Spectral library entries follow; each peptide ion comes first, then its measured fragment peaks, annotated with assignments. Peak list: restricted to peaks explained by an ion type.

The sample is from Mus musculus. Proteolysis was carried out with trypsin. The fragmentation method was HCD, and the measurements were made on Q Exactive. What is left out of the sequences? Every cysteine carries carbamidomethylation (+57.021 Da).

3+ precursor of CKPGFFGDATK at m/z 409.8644
120.080   999 "Imm-F"
127.086   27 "int. PG-CO"
129.102   207 "y1-H2O"
130.086   79 "y1-NH3"
133.042   34 "a1"
147.112   110 "y1"
155.081   67 "int. PG"
230.149   35 "y2-H2O"
244.091   45 "int. GDA"
248.160   93 "y2"
272.105   32 "b2-NH3"
289.131   26 "b2"
301.186   134 "y3-H2O"
302.148   75 "int. PGF"
319.196   100 "y3"
320.123   32 "int. FGD"
345.139   36 "int. GDAT"
434.223   39 "y4"
491.245   238 "y5"
573.246   57 "b5-NH3"
590.273   25 "b5"
638.312   78 "y6"
Probability correct: 99%

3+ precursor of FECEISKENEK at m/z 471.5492
102.055   84 "Imm-E"
120.081   999 "Imm-F"
129.102   165 "y1-H2O"
130.086   59 "y1-NH3"
133.043   55 "Imm-C(cam)"
147.112   65 "y1"
216.134   28 "int. SK"
244.092   16 "int. EN"
249.123   137 "a2"
258.144   26 "y2-H2O"
262.085   84 "int. EC-CO"
272.069   86 "int. EC-H2O"
276.155   20 "y2"
277.117   30 "b2"
290.080   149 "int. EC"
367.687   17 "y6++"
390.197   56 "y3"
401.112   50 "int. ECE-H2O"
403.164   28 "int. CEI"
419.121   24 "int. ECE"
424.228   20 "y7++"
437.148   15 "b3"
479.744   27 "y8-H2O++"
501.228   32 "y4-H2O"
519.239   55 "y4"
560.255   21 "y9-NH3++"
568.765   88 "y9++"
624.281   56 "y10-H2O++"
633.286   28 "y10++"
647.336   42 "y5"
716.356   21 "y6-H2O"
717.342   20 "y6-NH3"
734.366   161 "y6"
847.450   82 "y7"
976.492   45 "y8"
Probability correct: 99%

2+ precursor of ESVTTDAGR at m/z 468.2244
72.081   999 "Imm-V"
74.060   75 "Imm-T"
84.044   118 "Imm-E-H2O"
102.055   169 "a1"
112.087   88 "Imm-R-NH3"
158.092   111 "y1-NH3"
175.118   483 "y1"
189.086   56 "a2"
199.071   180 "b2-H2O"
217.081   95 "b2"
303.177   364 "y3"
399.186   80 "b4-H2O"
418.203   235 "y4"
519.251   309 "y5"
620.298   488 "y6"
719.368   86 "y7"
Probability correct: 99%

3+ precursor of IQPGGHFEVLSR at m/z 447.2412
102.055   197 "Imm-E"
110.071   631 "Imm-H"
112.087   247 "Imm-R-NH3"
120.081   449 "Imm-F"
158.092   139 "y1-NH3"
175.118   999 "y1"
225.123   352 "b2-NH3"
242.149   309 "b2"
252.109   171 "int. GGH"
262.151   153 "y2"
349.161   274 "int. PGGH"
375.234   269 "y3"
441.565   150 "precursor-NH3+++"
444.240   339 "y7++"
474.302   367 "y4"
501.261   318 "y9++"
549.787   682 "y10++"
603.344   585 "y5"
750.412   957 "y6"
887.469   158 "y7"
1001.514   392 "y9"
Probability correct: 99%

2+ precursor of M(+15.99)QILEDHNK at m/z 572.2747
84.045   435 "Imm-E-H2O"
84.081   656 "Imm-K-NH3"
86.097   848 "Imm-L/I"
101.071   413 "Imm-Q"
110.071   770 "Imm-H"
129.102   546 "y1-H2O"
130.086   194 "y1-NH3"
147.112   292 "y1"
212.102   548 "b2-CH4SO"
244.129   161 "y2-NH3"
252.108   211 "int. HN"
253.093   144 "int. DH"
259.074   392 "b2-NH3"
261.155   464 "y2"
276.100   962 "b2"
325.185   265 "b3-CH4SO"
361.189   146 "a3"
381.186   117 "y3-NH3"
389.185   635 "b3"
398.213   693 "y3"
495.221   250 "int. LEDH"
496.178   115 "int. EDHN"
513.239   389 "y4"
540.277   252 "precursor-CH4SO++"
624.270   261 "y5-H2O"
642.282   293 "y5"
737.356   183 "y6-H2O"
738.345   108 "y6-NH3"
755.364   999 "y6"
868.450   599 "y7"
Probability correct: 99%

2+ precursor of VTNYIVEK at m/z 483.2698
72.081   999 "Imm-V"
74.060   70 "Imm-T"
84.045   46 "Imm-E-H2O"
84.081   174 "Imm-K-NH3"
86.097   262 "Imm-L/I"
87.055   68 "Imm-N"
102.055   38 "Imm-E"
129.102   182 "y1-H2O"
130.086   94 "y1-NH3"
136.075   110 "Imm-Y"
147.112   152 "y1"
173.128   372 "a2"
183.112   45 "b2-H2O"
185.164   17 "int. IV-CO"
201.122   171 "b2"
213.159   22 "int. IV"
216.097   95 "int. TN"
229.117   23 "int. VE"
249.159   23 "int. YI-CO"
250.118   78 "int. NY-CO"
258.144   93 "y2-H2O"
276.155   107 "y2"
277.154   43 "int. YI"
278.113   115 "int. NY"
297.155   33 "b3-H2O"
315.165   16 "b3"
375.223   204 "y3"
379.160   125 "int. TNY"
391.196   156 "int. NYI"
478.227   18 "b4"
488.306   90 "y4"
490.263   34 "int. NYIV"
492.243   41 "int. TNYI"
651.370   90 "y5"
748.386   21 "y6-NH3"
765.411   142 "y6"
866.459   115 "y7"
Probability correct: 99%